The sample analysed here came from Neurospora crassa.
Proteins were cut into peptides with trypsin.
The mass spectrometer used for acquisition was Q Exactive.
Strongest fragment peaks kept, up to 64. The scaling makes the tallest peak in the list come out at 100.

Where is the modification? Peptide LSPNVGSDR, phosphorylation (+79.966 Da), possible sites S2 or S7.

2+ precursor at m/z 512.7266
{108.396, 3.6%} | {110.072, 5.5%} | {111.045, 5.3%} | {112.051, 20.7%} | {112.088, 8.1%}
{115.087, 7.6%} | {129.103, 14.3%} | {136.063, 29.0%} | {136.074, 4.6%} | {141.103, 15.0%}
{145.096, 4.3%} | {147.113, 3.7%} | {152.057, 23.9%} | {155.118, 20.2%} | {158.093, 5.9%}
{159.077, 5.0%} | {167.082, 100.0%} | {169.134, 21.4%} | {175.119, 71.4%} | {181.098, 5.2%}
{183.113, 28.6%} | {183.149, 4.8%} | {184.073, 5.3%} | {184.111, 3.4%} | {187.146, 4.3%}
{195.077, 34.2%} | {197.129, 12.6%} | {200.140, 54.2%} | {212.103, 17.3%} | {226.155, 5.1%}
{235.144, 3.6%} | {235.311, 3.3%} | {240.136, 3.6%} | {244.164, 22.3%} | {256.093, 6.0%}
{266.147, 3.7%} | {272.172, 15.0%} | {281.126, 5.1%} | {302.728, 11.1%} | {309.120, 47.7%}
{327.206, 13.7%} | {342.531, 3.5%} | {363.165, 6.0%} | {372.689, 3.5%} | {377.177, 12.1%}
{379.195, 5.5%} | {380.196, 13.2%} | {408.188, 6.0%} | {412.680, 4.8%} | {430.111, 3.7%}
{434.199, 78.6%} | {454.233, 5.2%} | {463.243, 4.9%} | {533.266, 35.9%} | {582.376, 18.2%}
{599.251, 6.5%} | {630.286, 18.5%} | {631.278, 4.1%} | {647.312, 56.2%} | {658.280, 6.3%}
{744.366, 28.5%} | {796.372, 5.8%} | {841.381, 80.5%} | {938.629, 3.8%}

S2 is the site: LS[Phospho]PNVGSDR. The fragment evidence, y4 at 434.199, y5 at 533.266 and y6 at 647.312, agrees with S2 but not with S7.

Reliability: 0.99
Peak identities: y1 = 175.119 | y3 = 377.177 | y4 = 434.199 | y5 = 533.266 | y6 = 647.312 | y7 = 744.366 | y7^2+ = 372.689 | y1-NH3 = 158.093 | y6-NH3 = 630.286 | b2-H3PO4 = 183.113 | immonium R-NH3 = 112.088